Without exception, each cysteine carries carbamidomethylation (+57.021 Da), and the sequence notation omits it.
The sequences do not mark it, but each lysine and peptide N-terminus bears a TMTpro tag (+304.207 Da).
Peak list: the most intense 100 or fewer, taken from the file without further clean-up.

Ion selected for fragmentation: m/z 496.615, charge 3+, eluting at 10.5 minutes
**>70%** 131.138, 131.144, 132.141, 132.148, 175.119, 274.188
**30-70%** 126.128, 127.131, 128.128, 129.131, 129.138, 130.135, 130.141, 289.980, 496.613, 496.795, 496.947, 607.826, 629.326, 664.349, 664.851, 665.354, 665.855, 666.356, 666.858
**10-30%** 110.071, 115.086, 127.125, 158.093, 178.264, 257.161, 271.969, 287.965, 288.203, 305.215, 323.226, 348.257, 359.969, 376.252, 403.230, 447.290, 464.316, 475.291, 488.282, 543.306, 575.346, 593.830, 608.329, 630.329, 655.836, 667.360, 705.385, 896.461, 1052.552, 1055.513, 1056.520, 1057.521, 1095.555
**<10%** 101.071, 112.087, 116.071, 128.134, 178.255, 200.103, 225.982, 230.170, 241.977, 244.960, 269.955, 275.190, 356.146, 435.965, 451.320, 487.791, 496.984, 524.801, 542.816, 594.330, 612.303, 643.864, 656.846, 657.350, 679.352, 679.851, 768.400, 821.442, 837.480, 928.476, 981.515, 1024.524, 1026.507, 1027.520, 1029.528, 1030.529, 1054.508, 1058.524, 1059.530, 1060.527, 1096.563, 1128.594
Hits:
1. AAQQRPEEVR, 0.99
Mods: only the fixed ones
Monoisotopic mass: 1486.8177 Da
Intensity explained: 62%
Bonds covered: 7 of 9
Precursor neutral mass: 1486.823 Da
Residues whose order the peaks leave open: Q4-R5, P6-E7
Fragment assignments:
mz,ion
274.19,y2
131.14,tag reporter
132.14,tag reporter
132.15,tag reporter
175.12,y1
131.14,tag reporter
129.13,tag reporter
629.33,y5
129.14,tag reporter
130.14,tag reporter
130.14,tag reporter
496.61,parent 3+
128.13,tag reporter
127.13,tag reporter
126.13,tag reporter
607.83,b8 2+
496.95,parent 3+ iso1
127.13,tag reporter
376.25,b1
447.29,b2
1095.56,y9-NH3
575.35,b3
158.09,y1-NH3
630.33,y5 iso1
608.33,b8 2+ iso1
403.23,y3
543.31,b7 2+
896.46,y7-NH3
348.26,a1
305.22,whole tag
257.16,y2-NH3
356.15,internal-PEE
1024.52,y8-NH3
101.07,imm Q
612.30,y5-NH3
112.09,imm R-NH3
1096.56,y9-NH3 iso1
275.19,y2 iso1
768.40,y6-NH3
128.13,tag reporter

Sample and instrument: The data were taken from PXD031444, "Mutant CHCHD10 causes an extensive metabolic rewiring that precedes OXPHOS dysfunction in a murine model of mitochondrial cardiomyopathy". The sample derives from Mus musculus. Experimental condition: material: heart. The protease used was trypsin. Precursors were fragmented using HCD; instrument: Orbitrap Fusion Lumos.